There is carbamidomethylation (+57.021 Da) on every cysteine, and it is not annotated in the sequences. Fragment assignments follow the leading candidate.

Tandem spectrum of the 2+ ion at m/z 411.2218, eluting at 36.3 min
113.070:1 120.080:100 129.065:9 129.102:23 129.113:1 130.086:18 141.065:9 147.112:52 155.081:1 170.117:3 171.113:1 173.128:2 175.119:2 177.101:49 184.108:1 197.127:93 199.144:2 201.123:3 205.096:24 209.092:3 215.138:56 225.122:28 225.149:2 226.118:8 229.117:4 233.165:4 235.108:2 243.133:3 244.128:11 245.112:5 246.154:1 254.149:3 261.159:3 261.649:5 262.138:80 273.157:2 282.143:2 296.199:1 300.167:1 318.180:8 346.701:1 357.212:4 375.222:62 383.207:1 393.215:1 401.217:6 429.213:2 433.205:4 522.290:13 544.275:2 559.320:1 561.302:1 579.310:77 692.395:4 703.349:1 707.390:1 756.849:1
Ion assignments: 147.112 y1, 262.138 y2, 375.222 y3, 522.290 y4, 261.649 y4 2+, 579.310 y5, 692.395 y6, 346.701 y6 2+, 243.133 b2, 129.102 y1-H2O, 130.086 y1-NH3, 244.128 y2-H2O, 245.112 y2-NH3, 357.212 y3-H2O, 561.302 y5-H2O, 225.122 b2-H2O, 282.143 b3-H2O, 429.213 b4-H2O, 215.138 a2, 171.113 internal LG, 177.101 internal GF-CO, 201.123 internal LD-CO, 205.096 internal GF, 229.117 internal LD, 233.165 internal FL-CO, 261.159 internal FL, 318.180 internal LGF, 433.205 internal GFLD, 120.080 immonium F
Putative IDs: {"ELGFLDK": 0.99}
Modified residues: none | Calculated monoisotopic mass: 820.4331 Da | Precursor error: -4.9 ppm | Explained intensity: 80% | Cleavages seen: 6 of 6 | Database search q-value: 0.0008 | Observed mass: 820.429 Da | Residues whose order the peaks leave open: none

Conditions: Peptides were produced with trypsin as the protease. Measured on Orbitrap Exploris 480 (HCD).